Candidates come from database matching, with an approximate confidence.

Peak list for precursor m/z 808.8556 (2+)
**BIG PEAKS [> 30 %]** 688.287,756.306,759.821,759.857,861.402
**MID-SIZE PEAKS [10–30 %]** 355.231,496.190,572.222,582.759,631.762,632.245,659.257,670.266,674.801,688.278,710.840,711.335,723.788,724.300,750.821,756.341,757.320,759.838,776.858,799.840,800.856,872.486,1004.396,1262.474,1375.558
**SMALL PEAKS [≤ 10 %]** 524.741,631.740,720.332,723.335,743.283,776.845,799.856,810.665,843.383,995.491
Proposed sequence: LQLEETM[Oxidation]PSPY[Phospho]GR (0.98)
Chemical formula: C66H106N17O26PS
Calculated mass: 1615.6953 Da
Mass error: +0.8 ppm
Backbone bonds with an ion: 6 of 12
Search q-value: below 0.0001
Neutral mass: 1615.697 Da
Annotated peaks: 355.231 -> b(3); 572.222 -> y(4); 631.740 -> y(10)^2+; 659.257 -> y(5); 688.287 -> y(11)^2+; 756.306 -> y(6); 776.858 -> precursor-CH4SO^2+; 799.856 -> precursor-H2O^2+; 843.383 -> b(7)-H2O; 861.402 -> b(7); 1004.396 -> y(8); 1262.474 -> y(10); 1375.558 -> y(11)

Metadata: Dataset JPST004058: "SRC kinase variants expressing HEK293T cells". The sample was prepared from Homo sapiens. Proteolytic enzyme: trypsin.